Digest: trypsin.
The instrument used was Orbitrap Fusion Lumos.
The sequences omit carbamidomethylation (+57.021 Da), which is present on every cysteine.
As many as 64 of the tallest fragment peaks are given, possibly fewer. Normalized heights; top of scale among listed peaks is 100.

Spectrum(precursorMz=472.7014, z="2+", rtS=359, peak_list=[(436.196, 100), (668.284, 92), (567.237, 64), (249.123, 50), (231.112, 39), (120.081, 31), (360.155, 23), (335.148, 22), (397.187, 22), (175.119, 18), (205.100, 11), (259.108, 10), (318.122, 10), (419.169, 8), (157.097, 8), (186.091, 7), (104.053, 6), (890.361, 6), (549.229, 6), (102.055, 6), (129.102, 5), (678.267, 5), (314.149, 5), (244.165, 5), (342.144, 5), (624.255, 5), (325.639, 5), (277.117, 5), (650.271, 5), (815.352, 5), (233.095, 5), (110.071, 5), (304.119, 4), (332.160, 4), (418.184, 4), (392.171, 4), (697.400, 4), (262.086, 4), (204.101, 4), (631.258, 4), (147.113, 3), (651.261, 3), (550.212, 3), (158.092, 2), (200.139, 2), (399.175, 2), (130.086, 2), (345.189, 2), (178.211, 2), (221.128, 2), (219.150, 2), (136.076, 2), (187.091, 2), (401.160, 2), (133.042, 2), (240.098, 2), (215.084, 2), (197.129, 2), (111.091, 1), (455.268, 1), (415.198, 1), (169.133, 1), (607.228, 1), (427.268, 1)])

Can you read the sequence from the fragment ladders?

Precursor at m/z 472.7014 and 2+, hence neutral mass 943.388 Da.

y-ion ladder, read starting at the C-terminus, from H2O plus a proton (19.018):
y1 175.119: +156.101 = R
y2 335.148: +160.029 = C(+57.02)
y3 436.196: +101.048 = T
y4 567.237: +131.041 = M
y5 668.284: +101.047 = T
y6 815.352: +147.068 = F
Beyond the last y ion, up to the whole peptide (MH+): 129.04 = E

matched_peptide = EFTMTCR; calculated_mass = 943.389 Da.

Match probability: 0.99
Fragment matches:
- 175.119: y1
- 335.148: y2
- 436.196: y3
- 567.237: y4
- 668.284: y5
- 815.352: y6
- 277.117: b2
- 158.092: y1-NH3
- 318.122: y2-NH3
- 418.184: y3-H2O
- 419.169: y3-NH3
- 549.229: y4-H2O
- 550.212: y4-NH3
- 650.271: y5-H2O
- 651.261: y5-NH3
- 325.639: y5-H2O 2+
- 399.175: y6-H2O 2+
- 259.108: b2-H2O
- 360.155: b3-H2O
- 102.055: a1
- 249.123: a2
- 205.100: int TM-CO
- 215.084: int TM-H2O
- 233.095: int TM
- 262.086: int TC
- 104.053: immonium M
- 120.081: immonium F
- 133.042: immonium C(cam)